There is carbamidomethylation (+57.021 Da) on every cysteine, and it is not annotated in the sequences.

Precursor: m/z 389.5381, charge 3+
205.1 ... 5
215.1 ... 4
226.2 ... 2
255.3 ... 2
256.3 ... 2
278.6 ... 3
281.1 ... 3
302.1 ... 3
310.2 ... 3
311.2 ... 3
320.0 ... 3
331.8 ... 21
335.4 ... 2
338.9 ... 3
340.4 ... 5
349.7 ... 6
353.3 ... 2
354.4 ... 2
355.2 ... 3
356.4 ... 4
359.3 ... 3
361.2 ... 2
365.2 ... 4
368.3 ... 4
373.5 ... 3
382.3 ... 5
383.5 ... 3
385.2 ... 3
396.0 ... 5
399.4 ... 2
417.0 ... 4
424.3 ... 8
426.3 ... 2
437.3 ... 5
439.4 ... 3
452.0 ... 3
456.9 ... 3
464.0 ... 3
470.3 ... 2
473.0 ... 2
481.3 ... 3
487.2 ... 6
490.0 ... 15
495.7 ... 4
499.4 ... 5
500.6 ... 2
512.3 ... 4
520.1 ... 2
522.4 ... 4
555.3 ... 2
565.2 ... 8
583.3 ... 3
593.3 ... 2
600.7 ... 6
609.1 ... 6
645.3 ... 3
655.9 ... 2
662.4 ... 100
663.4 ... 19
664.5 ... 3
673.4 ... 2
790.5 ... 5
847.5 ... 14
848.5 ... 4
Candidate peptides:
1. STMGKPQRVY - 0.99
Elemental formula: C50H83N15O15S | Precursor mass error: +0.9 ppm | Share of listed intensity explained: 48% | Backbone bonds with an ion: 5 of 9 | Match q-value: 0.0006 | Residues the ladder does not order: S1-T2, P6-Q7, R8-Y10
Fragment ions: 331.8 y5²⁺ | 437.3 y3 | 490.0 y8²⁺ | 662.4 y5 | 663.4 y5 M+1 | 790.5 y6 | 847.5 y7 | 848.5 y7 M+1

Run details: Source species: Caenorhabditis elegans. The sample: strain: N2; genotype: wild type; material: whole worms; time: young adult; extract: amyloid enrichment (water-recovered, NaCl-precipitated insoluble fraction). Enzymatic digestion was performed using trypsin. Run on Orbitrap Fusion Lumos, fragmented with HCD. MS2 resolution: low (0.5 m/z tolerance).